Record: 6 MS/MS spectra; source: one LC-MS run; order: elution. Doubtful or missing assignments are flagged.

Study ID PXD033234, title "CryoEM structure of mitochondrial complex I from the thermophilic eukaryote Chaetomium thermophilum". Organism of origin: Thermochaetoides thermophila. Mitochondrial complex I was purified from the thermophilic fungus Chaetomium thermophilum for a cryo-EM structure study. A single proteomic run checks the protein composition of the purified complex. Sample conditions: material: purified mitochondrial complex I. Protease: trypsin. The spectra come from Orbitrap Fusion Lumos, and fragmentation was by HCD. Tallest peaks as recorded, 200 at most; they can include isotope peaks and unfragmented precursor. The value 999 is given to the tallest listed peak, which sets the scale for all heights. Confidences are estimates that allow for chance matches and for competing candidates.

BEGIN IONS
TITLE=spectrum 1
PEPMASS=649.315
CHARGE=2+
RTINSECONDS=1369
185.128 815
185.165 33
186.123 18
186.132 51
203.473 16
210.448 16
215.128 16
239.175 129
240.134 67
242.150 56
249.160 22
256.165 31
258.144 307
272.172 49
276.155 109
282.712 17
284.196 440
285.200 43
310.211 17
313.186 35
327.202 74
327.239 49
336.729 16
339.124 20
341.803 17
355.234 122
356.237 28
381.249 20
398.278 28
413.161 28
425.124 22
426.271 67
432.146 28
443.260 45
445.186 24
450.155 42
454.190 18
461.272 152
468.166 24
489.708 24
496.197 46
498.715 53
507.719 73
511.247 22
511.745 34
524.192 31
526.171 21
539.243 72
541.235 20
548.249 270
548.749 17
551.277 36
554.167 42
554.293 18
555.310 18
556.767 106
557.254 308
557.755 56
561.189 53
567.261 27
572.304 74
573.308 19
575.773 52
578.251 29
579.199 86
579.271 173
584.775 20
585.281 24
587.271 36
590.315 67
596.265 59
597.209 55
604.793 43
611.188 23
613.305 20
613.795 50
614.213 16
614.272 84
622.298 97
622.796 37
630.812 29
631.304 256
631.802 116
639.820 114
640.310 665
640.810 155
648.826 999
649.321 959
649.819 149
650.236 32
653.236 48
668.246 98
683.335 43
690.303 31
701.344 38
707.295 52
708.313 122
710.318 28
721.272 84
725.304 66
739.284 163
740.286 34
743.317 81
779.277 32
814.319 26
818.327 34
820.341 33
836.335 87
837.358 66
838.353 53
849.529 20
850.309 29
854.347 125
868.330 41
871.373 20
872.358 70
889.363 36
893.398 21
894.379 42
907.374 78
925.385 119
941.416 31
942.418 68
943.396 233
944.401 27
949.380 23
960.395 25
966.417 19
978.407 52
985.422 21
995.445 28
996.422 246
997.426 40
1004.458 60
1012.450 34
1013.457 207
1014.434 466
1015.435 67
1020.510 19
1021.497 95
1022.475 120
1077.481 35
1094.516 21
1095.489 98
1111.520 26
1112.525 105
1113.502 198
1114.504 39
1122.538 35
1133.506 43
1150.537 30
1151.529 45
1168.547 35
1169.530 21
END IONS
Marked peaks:
276.16  y2 +EK
461.27  y4 +GK
590.32  y5 +E
743.32  y6 +E(al)
872.36  y7 +E
943.40  y8 +A
1014.43  y9 +A
507.72  y9++
1113.50  y10 +V
557.25  y10++
613.80  y11++ +L
185.13  b2 +AL
284.20  b3 +V
355.23  b4 +A
426.27  b5 +A
555.31  b6 +E
708.31  b7 +E(al)
837.36  b8 +E
894.38  b9 +G
1022.48  b10 +K
511.75  b10++
1151.53  b11 +E
258.14  y2-H2O
443.26  y4-H2O
572.30  y5-H2O
725.30  y6-H2O
854.35  y7-H2O
925.39  y8-H2O
996.42  y9-H2O
498.72  y9-H2O++
1095.49  y10-H2O
548.25  y10-H2O++
604.79  y11-H2O++
690.30  b7-H2O
1004.46  b10-H2O
1133.51  b11-H2O
567.26  b11-H2O++
327.24  a4
398.28  a5
640.31  p-H2O++
186.12  internal GK
242.15  internal VAA
425.12  internal AAEE(al)
468.17  internal E(al)EGK
186.13  b2 isotope
285.20  b3 isotope
356.24  b4 isotope
548.75  y10-H2O++ isotope
557.76  y10++ isotope
573.31  y5-H2O isotope
640.81  p-H2O++ isotope
944.40  y8 isotope
997.43  y9-H2O isotope
1015.44  y9 isotope
1114.50  y10 isotope
What it could be: {"ALVAAEEEGKEK, carrying an aluminium ion in place of three protons (+23.958 Da) at an undetermined site": "90%"}

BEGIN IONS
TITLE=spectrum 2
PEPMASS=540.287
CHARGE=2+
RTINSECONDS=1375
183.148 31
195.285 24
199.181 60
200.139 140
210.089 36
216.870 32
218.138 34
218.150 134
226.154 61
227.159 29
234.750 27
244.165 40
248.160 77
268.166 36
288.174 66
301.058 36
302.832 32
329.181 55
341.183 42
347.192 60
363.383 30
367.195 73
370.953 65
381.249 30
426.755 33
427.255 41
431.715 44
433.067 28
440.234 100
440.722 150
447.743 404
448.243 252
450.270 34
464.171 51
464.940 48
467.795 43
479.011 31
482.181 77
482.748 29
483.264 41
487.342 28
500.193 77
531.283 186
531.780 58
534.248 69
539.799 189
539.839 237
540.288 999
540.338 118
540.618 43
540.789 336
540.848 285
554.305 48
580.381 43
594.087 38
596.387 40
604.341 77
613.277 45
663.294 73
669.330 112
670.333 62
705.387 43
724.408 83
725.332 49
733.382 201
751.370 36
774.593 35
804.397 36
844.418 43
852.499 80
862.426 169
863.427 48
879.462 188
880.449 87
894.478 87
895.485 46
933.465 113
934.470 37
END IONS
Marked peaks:
218.15  y2 +AK
347.19  y3 +E
500.19  y4 +E(al)
613.28  y5 +I
440.72  y8++ +PAV
200.14  b2 +AK
580.38  b6
733.38  b7 +E(al)
367.20  b7++
862.43  b8 +E
431.72  b8++
933.47  b9 +A
329.18  y3-H2O
482.18  y4-H2O
450.27  b5-NH3
844.42  b8-H2O
705.39  a7
531.28  p-H2O++
540.29  p++
268.17  internal PAV
381.25  internal PAVI
534.25  internal PAVIE(al)
663.29  internal PAVIE(al)E
531.78  p-H2O++ isotope
540.79  p++ isotope
863.43  b8 isotope
934.47  b9 isotope
What it could be: {"AKPAVIEEAK with an aluminium ion in place of three protons (+23.958 Da); the site is not settled": "90%"}

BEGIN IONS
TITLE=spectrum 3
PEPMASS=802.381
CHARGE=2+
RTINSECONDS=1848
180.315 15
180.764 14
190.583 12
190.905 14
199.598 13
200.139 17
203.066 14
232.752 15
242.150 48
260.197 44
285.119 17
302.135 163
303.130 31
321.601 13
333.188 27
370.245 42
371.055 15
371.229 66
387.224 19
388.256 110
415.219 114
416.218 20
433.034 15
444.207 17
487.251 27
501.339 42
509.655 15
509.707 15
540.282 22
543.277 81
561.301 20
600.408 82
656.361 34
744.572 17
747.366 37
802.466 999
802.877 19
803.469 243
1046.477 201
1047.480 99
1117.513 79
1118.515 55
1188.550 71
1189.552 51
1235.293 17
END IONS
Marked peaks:
333.19  y3 +SAR
561.30  y5 +ID
747.37  y7 +AD
1046.48  y10 +PSD
1117.51  y11 +A
1188.55  y12 +A
303.13  b3 +STN
487.25  b5 +IA
285.12  b3-H2O
540.28  b6-H2O
1047.48  y10 isotope
1118.52  y11 isotope
1189.55  y12 isotope
What it could be: {"STNIAAPSDADIDSAR": "90%"}
PTMs: none | Cleavages seen: 7 of 15 | Peptide ends: one end was not made by the enzyme

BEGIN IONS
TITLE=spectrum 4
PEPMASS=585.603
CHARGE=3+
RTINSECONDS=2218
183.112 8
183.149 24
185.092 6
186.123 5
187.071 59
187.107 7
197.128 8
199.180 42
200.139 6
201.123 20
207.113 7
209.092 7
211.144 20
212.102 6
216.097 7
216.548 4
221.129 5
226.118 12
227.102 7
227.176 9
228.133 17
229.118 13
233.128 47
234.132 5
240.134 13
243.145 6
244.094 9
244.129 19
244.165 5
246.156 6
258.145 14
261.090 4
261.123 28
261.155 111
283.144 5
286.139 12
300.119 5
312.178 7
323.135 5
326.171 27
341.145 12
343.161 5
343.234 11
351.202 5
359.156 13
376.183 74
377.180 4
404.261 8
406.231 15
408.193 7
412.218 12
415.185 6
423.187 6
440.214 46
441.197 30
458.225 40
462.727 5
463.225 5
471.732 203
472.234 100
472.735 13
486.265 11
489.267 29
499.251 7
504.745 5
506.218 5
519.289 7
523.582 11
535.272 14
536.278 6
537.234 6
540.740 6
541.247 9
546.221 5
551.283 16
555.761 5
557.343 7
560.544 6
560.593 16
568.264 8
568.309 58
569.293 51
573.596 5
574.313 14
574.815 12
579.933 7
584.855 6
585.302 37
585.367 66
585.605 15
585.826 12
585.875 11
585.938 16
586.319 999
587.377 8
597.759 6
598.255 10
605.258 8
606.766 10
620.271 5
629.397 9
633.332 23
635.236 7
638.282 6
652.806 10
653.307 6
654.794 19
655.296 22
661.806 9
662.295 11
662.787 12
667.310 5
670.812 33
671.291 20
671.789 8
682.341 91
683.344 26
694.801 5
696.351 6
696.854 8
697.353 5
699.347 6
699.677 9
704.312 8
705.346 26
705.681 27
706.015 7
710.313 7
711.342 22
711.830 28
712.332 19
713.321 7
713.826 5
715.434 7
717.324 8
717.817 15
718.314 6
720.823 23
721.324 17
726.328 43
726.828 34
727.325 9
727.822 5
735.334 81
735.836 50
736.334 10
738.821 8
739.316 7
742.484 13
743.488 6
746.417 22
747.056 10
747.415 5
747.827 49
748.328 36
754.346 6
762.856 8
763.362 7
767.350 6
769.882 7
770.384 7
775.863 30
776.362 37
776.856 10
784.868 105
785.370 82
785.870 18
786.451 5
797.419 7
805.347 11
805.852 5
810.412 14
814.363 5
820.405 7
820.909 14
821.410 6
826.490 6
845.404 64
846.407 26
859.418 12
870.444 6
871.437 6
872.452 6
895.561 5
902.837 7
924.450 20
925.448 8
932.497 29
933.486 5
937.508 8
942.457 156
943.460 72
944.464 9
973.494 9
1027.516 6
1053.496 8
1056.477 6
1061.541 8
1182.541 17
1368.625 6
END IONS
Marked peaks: no ion series assigned
What it could be: not identified

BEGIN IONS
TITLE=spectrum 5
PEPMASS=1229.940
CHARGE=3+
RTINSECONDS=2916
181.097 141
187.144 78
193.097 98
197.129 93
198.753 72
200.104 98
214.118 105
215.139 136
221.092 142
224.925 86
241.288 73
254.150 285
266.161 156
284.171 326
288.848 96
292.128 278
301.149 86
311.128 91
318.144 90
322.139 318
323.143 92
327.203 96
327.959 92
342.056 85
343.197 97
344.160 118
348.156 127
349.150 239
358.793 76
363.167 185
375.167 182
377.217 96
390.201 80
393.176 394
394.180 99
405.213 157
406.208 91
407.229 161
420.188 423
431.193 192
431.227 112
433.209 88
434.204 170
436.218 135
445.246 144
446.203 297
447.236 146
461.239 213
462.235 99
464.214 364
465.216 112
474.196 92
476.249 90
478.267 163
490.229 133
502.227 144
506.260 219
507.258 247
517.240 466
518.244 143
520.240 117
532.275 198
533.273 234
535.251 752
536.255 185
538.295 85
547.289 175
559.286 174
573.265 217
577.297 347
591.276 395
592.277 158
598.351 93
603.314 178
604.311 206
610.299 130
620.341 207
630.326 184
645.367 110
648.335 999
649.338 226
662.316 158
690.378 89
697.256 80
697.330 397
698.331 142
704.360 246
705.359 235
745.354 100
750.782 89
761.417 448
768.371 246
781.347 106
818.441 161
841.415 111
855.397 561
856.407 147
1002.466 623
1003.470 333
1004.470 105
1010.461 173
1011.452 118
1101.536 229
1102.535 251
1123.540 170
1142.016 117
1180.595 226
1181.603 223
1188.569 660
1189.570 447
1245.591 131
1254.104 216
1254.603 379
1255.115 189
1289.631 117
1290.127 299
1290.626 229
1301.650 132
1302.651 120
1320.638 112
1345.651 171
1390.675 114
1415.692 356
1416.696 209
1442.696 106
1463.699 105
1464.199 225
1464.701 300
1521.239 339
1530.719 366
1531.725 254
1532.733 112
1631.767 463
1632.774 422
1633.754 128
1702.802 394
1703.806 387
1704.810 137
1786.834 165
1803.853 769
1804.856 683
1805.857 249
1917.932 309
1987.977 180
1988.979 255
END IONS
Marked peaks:
284.17  y2 +HK
447.24  y3 +Y
610.30  y4 +Y
697.33  y5 +S
768.37  y6 +A
855.40  y7 +S
1002.47  y8 +F
1101.54  y9 +V
1188.57  y10 +S
1301.65  y11 +L
1415.69  y12 +N
1530.72  y13 +D
1631.77  y14 +T
1702.80  y15 +A
1803.85  y16 +T
1987.98  y18 +AI
1254.10  y23++
1289.63  y24++ +A
1463.70  y27++ +GYQ
215.14  b2 +IT
506.26  b5 +GYA
577.30  b6 +A
648.34  b7 +A
761.42  b8 +I
818.44  b9 +G
1180.60  b12 +YQA
266.16  y2-H2O
1786.83  y16-NH3
1245.59  y23-NH3++
197.13  b2-H2O
254.15  b3-H2O
559.29  b6-H2O
630.33  b7-H2O
187.14  a2
478.27  a5
620.34  a7
193.10  internal GY-CO
200.10  internal QA
214.12  internal AAA
221.09  internal GY
292.13  internal YQ
322.14  internal TGY
327.20  internal AAAI
343.20  internal SAAI
349.15  internal GYQ
363.17  internal YQA
393.18  internal TGYA
405.21  internal AIGY
420.19  internal GYQA
433.21  internal APTY
462.24  internal IGYQ
520.24  internal PTYSA
591.28  internal PTYSAA
323.14  internal TGY isotope
394.18  internal TGYA isotope
507.26  b5 isotope
592.28  internal PTYSAA isotope
649.34  b7 isotope
698.33  y5 isotope
856.41  y7 isotope
1003.47  y8 isotope
1004.47  y8 2nd isotope
1102.54  y9 isotope
1181.60  b12 isotope
1189.57  y10 isotope
1254.60  y23++ isotope
1255.12  y23++ 2nd isotope
1290.13  y24++ isotope
1290.63  y24++ 2nd isotope
1302.65  y11 isotope
1416.70  y12 isotope
1464.20  y27++ isotope
1464.70  y27++ 2nd isotope
1531.73  y13 isotope
1532.73  y13 2nd isotope
1632.77  y14 isotope
1703.81  y15 isotope
1704.81  y15 2nd isotope
1804.86  y16 isotope
1805.86  y16 2nd isotope
1988.98  y18 isotope
What it could be: {"ITGYAAAIGYQAPTYSAAITATDNLSVFSASYYHK as its M+1 isotope": "99%"}
PTMs: none | Cleavages seen: 24 of 34

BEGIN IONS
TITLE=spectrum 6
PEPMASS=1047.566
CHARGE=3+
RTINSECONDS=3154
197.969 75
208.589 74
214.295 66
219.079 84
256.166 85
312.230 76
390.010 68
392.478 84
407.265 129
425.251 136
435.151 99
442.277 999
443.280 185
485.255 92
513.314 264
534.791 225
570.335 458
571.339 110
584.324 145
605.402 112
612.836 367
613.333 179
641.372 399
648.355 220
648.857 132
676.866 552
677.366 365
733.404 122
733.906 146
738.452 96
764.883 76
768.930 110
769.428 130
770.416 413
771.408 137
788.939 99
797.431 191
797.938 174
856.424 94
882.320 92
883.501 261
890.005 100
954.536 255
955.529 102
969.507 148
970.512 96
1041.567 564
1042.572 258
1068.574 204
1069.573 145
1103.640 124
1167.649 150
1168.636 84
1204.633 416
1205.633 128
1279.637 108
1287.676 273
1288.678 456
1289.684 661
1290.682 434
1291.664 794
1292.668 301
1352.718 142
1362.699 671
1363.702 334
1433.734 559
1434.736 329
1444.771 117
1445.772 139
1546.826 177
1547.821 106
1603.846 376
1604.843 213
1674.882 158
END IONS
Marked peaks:
442.28  y4
513.31  y5 +A
570.34  y6 +G
641.37  y7 +A
770.42  y8 +E
883.50  y9 +L
954.54  y10 +A
1041.57  y11 +S
1204.63  y12 +Y
1291.66  y13 +S
1362.70  y14 +A
1433.73  y15 +A
1546.83  y16 +L
1603.85  y17 +G
1674.88  y18 +A
219.08  b2 +M(ox)A
435.15  b4 +SE
856.42  b8
969.51  b9 +I
485.26  b9++
1068.57  b10 +V
534.79  b10++
1167.65  b11 +V
584.32  b11++
612.84  b12++ +G
648.36  b13++ +A
1352.72  b14 +G
676.87  b14++
733.40  b15++ +L
768.93  b16++ +A
797.43  b17++ +G
425.25  y4-NH3
1103.64  b11-CH4SO
256.17  internal VVG
312.23  internal VIV
407.27  internal PPVI
605.40  internal PPVIVV
443.28  y4 isotope
571.34  y6 isotope
613.33  b12++ isotope
648.86  b13++ isotope
677.37  b14++ isotope
733.91  b15++ isotope
769.43  b16++ isotope
797.94  b17++ isotope
970.51  b9 isotope
1042.57  y11 isotope
1069.57  b10 isotope
1205.63  y12 isotope
1292.67  y13 isotope
1363.70  y14 isotope
1434.74  y15 isotope
1547.82  y16 isotope
1604.84  y17 isotope
What it could be: {"M(ox)ASEKPPVIVVGAGLAGLAASYSALEAGAPAVR as its M+1 isotope": "99%"}
PTMs: oxidation on M1 | Cleavages seen: 24 of 32